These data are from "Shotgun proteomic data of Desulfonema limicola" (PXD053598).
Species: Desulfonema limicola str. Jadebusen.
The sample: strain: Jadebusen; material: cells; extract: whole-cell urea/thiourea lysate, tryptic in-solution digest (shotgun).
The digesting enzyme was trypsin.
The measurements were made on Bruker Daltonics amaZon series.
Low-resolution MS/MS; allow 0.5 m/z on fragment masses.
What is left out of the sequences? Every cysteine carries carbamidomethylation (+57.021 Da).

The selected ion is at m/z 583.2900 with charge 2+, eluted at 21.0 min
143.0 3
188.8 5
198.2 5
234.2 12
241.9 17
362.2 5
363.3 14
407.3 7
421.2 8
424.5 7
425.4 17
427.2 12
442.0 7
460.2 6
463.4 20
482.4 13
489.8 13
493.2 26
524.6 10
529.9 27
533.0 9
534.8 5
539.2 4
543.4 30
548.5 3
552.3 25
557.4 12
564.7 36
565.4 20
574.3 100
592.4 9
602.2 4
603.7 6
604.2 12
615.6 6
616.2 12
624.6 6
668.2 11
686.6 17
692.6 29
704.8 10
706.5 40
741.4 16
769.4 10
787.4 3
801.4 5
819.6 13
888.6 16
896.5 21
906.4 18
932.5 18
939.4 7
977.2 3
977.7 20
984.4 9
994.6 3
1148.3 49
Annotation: 234.2 is y2+ +SK, 362.2 is y3+ +Q, 463.4 is y4+ +T, 592.4 is y5+ +E, 706.5 is y6+ +N, 819.6 is y7+ +L, 906.4 is y8+ +S, 977.7 is y9+ +A, 533.0 is y10++ +S, 460.2 is b5+, 932.5 is b9+, 801.4 is y7-H2O+, 888.6 is y8-H2O+, 557.4 is b6-NH3+, 787.4 is b8-NH3+
Match: TSASLNETQSK (99%)
PTMs: none | Chemical formula: C46H80N14O21 | Precursor mass error: +2.7 ppm | Protein match: Uncharacterized protein (dnl_04450, A0A975B3R0) | Protein positions: 55-65 | Protein's organism: Desulfonema limicola